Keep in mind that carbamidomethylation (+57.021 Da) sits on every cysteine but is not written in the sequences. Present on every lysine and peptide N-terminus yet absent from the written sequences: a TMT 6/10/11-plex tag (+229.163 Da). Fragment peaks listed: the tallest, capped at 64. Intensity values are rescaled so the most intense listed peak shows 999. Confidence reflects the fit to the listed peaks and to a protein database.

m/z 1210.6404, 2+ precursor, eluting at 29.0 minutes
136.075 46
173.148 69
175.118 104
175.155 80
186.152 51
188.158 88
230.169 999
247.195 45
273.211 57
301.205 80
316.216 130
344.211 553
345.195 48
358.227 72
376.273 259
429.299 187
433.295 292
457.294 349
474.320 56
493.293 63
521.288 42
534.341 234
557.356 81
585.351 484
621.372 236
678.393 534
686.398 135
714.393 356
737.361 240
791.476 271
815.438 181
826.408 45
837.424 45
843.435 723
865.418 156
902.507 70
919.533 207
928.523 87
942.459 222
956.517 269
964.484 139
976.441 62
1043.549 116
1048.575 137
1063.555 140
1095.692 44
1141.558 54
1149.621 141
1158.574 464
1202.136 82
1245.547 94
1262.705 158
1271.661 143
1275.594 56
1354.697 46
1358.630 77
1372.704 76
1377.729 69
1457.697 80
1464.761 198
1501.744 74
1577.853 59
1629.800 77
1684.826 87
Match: NLQEEISDLTEQLGSTGK
ID confidence: very strong, 99%
Next best: none close
Modified residues: only the fixed ones
Theoretical neutral mass: 2419.2848 Da
Precursor error: -7.7 ppm
Share of listed intensity explained: 79%
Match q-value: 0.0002
Order not fixed by the main ion series: none
Peak annotations:
136.075 46 ?
173.148 69 ?
175.118 104 ?
175.155 80 ?
186.152 51 ?
188.158 88 ?
230.169 999 tag ion
247.195 45 ?
273.211 57 ?
301.205 80 ?
316.216 130 a1
344.211 553 b1
345.195 48 ?
358.227 72 ?
376.273 259 y1
429.299 187 a2
433.295 292 y2
457.294 349 b2
474.320 56 ?
493.293 63 ?
521.288 42 ?
534.341 234 y3
557.356 81 a3
585.351 484 b3
621.372 236 y4
678.393 534 y5
686.398 135 a4
714.393 356 b4
737.361 240 ?
791.476 271 y6
815.438 181 a5
826.408 45 b5-NH3
837.424 45 ?
843.435 723 b5
865.418 156 ?
902.507 70 y7-NH3
919.533 207 y7
928.523 87 a6
942.459 222 ?
956.517 269 b6
964.484 139 ?
976.441 62 ?
1043.549 116 b7
1048.575 137 y8
1063.555 140 ?
1095.692 44 ?
1141.558 54 b8-NH3
1149.621 141 y9
1158.574 464 b8
1202.136 82 precursor-NH3^2
1245.547 94 ?
1262.705 158 y10
1271.661 143 b9
1275.594 56 ?
1354.697 46 b10-H2O
1358.630 77 ?
1372.704 76 b10
1377.729 69 y11
1457.697 80 ?
1464.761 198 y12
1501.744 74 b11
1577.853 59 y13
1629.800 77 b12
1684.826 87 ?

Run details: Peptides were produced with trypsin as the protease. Which fragmentation method? HCD.